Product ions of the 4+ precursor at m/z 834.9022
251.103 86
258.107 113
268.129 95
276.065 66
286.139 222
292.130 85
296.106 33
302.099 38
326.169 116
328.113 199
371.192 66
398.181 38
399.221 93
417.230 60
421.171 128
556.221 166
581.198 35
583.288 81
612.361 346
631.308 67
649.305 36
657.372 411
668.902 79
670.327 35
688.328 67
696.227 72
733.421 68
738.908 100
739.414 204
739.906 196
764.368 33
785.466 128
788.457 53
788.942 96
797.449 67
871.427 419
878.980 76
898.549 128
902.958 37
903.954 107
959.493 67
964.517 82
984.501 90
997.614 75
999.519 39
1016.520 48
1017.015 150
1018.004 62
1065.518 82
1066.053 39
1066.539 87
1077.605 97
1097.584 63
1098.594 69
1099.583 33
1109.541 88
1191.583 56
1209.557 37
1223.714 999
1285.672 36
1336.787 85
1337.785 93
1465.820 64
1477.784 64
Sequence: TTTIMASYSYGEDC(+57.02)YQEIPEVLKPYHIK, probability 90%
Chemical formula: C150H226N34O48S2
Monoisotopic mass: 3335.5730 Da
Cleavages seen: 12 of 27
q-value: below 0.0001
Protein: Glycerol dehydrogenase (IGS65_001785, A0AAX1K409)
Residues: 2-29
Species: Streptococcus mutans
Peak labels: 251.103 = internal SY; 258.107 = internal QE; 276.065 = internal DC(+57.02); 286.139 = b(3)-H2O; 292.130 = internal YQ; 302.099 = internal GED; 326.169 = internal PEV; 371.192 = internal QEI; 398.181 = internal PYH; 399.221 = b(4)-H2O; 417.230 = b(4); 421.171 = internal YQE; 581.198 = internal C(+57.02)YQE; 612.361 = y(10)++; 657.372 = y(5); 668.902 = y(11)++; 688.328 = b(7)-H2O; 733.421 = y(12)++; 785.466 = y(6); 788.457 = y(13)-H2O++; 788.942 = y(13)-NH3++; 797.449 = y(13)++; 878.980 = y(14)++; 898.549 = y(7); 997.614 = y(8); 1016.520 = y(16)++; 1109.541 = y(18)++; 1223.714 = y(10); 1336.787 = y(11); 1337.785 = y(11) isotope; 1465.820 = y(12)

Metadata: The biological material was derived from Streptococcus mutans serotype C. For digestion, trypsin was used. Spectrometer: Q Exactive HF.